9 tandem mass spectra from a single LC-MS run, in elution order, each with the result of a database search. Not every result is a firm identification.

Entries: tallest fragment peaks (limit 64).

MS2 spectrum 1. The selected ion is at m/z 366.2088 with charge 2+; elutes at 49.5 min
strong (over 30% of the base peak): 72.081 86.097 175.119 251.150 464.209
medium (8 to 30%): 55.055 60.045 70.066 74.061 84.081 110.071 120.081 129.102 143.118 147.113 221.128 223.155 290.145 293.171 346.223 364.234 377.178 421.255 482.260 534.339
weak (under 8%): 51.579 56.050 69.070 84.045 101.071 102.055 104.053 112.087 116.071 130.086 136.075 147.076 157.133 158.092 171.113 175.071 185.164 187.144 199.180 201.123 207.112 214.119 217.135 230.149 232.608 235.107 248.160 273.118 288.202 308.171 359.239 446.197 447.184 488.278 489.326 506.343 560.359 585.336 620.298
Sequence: no reliable match

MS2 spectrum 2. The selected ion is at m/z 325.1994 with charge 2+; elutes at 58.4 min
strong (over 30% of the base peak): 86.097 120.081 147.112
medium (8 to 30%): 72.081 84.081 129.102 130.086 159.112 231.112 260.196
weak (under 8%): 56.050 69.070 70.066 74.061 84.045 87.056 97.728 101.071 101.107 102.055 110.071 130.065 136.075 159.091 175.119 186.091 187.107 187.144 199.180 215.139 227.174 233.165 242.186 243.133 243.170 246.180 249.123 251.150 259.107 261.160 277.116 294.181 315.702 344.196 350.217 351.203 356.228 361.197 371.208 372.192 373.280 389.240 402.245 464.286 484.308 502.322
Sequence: unassigned

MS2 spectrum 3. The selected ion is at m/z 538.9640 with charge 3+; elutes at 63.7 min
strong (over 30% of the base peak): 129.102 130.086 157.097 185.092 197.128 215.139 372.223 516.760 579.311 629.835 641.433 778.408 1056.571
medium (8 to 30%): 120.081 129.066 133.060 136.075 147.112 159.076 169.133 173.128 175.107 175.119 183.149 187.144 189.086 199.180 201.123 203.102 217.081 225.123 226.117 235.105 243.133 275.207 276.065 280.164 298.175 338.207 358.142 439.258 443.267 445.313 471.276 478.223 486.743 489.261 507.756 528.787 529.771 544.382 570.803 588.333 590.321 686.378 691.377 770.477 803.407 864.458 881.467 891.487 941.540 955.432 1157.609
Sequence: not identified

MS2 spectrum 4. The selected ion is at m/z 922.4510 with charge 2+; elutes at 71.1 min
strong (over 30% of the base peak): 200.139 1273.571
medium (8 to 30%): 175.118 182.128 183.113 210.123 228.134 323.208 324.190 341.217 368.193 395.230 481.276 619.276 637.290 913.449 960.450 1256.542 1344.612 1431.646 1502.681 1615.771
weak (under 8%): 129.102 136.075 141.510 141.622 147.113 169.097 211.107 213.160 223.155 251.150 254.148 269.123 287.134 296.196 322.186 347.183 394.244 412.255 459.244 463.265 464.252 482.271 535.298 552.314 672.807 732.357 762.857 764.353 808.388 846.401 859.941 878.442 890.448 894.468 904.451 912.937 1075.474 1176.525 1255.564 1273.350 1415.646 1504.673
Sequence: none found

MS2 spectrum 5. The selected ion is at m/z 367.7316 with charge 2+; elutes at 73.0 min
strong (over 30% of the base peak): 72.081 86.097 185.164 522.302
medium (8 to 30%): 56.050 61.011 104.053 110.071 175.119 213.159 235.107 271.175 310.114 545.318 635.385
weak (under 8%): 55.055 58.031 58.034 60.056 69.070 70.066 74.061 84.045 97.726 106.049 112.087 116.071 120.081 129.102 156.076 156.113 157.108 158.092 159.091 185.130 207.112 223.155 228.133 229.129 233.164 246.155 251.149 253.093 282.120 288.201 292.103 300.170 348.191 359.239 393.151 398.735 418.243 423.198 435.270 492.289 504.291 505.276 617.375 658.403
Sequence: unknown

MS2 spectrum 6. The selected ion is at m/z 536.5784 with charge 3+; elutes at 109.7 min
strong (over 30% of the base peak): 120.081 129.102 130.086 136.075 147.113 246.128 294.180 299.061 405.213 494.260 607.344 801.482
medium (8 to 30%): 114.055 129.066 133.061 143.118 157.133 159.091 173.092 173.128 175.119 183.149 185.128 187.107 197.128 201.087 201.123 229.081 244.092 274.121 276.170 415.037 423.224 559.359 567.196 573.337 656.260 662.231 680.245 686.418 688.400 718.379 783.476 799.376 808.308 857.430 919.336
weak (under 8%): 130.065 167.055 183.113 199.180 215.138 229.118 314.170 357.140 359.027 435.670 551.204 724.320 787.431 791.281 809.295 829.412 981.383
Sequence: none found

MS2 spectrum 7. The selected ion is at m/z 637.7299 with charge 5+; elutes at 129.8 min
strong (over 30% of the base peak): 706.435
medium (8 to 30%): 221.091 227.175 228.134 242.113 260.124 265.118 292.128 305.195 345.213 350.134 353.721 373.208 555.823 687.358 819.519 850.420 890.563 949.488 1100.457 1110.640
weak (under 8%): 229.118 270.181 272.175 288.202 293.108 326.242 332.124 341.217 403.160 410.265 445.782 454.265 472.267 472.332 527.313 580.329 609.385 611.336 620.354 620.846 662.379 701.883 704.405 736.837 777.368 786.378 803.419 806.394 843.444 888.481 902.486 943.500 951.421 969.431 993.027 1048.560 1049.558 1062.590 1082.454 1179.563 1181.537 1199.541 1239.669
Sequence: no peptide assigned

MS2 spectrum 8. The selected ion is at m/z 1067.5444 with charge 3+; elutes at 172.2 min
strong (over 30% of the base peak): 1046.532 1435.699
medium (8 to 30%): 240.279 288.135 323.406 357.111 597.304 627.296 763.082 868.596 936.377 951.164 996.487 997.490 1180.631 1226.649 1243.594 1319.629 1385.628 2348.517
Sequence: not identified

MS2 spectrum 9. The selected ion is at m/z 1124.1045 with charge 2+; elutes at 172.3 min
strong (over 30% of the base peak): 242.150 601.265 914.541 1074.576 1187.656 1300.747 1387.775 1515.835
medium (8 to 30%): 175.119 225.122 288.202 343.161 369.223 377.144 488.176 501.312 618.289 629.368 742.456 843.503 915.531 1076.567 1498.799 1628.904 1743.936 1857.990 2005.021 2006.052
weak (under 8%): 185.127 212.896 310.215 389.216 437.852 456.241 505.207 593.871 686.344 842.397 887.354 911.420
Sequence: no reliable match

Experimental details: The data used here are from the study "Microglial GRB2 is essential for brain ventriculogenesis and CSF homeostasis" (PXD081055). Sample origin: Mus musculus. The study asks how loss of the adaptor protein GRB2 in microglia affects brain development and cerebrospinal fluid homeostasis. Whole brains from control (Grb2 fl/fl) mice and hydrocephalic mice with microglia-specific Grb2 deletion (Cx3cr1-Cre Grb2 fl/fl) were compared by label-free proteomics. Whole brain lysed in RIPA, reduced, alkylated, chloroform/methanol precipitated, LysC/trypsin digested, C18 desalted; nanoLC (nanoACQUITY C18, 180 min gradient) on Q Exactive Plus, data-dependent top-20 HCD, label-free quantification. The sample: material: whole brain; genotype: microglia-specific Grb2 knockout (Cx3cr1-Cre Grb2 fl/fl); health: hydrocephalus. The proteins had been digested by trypsin. The spectra come from Q Exactive Plus, and fragmentation was by HCD.